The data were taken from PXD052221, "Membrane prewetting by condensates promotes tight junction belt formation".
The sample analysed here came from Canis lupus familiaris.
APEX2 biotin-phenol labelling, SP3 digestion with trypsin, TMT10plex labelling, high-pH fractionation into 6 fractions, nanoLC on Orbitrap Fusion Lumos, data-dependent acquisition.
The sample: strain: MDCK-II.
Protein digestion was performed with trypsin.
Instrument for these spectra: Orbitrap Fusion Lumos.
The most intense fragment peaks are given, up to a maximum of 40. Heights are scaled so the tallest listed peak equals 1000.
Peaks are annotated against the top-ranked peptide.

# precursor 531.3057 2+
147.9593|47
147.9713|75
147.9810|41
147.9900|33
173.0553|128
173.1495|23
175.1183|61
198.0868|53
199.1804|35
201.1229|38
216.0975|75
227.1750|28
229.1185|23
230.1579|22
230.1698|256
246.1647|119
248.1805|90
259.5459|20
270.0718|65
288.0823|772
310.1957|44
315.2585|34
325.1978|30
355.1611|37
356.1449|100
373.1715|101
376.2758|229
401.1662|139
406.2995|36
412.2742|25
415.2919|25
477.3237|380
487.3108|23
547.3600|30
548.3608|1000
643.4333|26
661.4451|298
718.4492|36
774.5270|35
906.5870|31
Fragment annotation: 376.2758 y(1) +K[TMT6plex], 477.3237 y(2) +T, 548.3608 y(3) +A, 661.4451 y(4) +I, 774.5270 y(5) +L, 173.0553 b(2) +DG, 288.0823 b(3) +D, 401.1662 b(4) +L, 643.4333 y(4)-H2O, 270.0718 b(3)-H2O, 373.1715 a(4), 199.1804 internal LI-CO, 201.1229 internal DL-CO, 227.1750 internal LI, 229.1185 internal DL, 230.1698 whole tag
Best candidate: DGDLIATK[TMT6plex]
Conf.: 99%
Alternatives: nothing close
Elemental formula: C43[13C]4H81N10[15N]O16
Calculated mass: 1060.5967 Da
Precursor mass error: +0.1 ppm
Bond coverage: 6 of 7
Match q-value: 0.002
Source protein: Calumenin (CALU, A0A8P0P795)